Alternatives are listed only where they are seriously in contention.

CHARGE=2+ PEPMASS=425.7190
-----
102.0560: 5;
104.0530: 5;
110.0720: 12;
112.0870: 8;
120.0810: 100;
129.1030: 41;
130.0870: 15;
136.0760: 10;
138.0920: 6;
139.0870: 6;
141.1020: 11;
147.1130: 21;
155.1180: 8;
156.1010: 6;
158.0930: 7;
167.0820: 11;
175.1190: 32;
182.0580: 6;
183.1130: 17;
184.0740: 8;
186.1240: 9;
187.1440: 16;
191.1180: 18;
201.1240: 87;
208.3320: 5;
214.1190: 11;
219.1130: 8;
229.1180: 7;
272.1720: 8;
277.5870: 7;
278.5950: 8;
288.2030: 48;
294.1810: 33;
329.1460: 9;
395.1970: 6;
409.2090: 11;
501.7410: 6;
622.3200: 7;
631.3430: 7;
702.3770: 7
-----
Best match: DLNVDFK
Probability: 0.98
Mods: none
Formula: C38H59N9O13
Monoisotopic mass: 849.4232 Da
Mass error: +0.3 ppm
Intensity explained: 54%
Backbone bonds with an ion: 4 of 6
Organism: Neurospora crassa
Observed mass: 849.423 Da
Assignments:
- 120.08: imm. F
- 129.10: y(1)-H2O
- 130.09: y(1)-NH3
- 147.11: y(1)
- 186.12: internal NV-CO
- 201.12: a(2)
- 214.12: internal NV
- 229.12: b(2)
- 294.18: y(2)
- 329.15: internal NVD
- 409.21: y(3)
- 622.32: y(5)

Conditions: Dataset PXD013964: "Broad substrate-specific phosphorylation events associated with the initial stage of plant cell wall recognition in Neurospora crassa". The biological source of the sample is Neurospora crassa. Sample conditions: strain: FGSC 2489; genotype: wild type; medium: Vogel's salts, pre-grown on 2% sucrose; treatment: glucomannodextrins; dose: 2 mM; time: 2 minute; extract: IMAC phosphopeptide enrichment. Enzymatic digestion was performed using trypsin. The spectra were recorded on Q Exactive.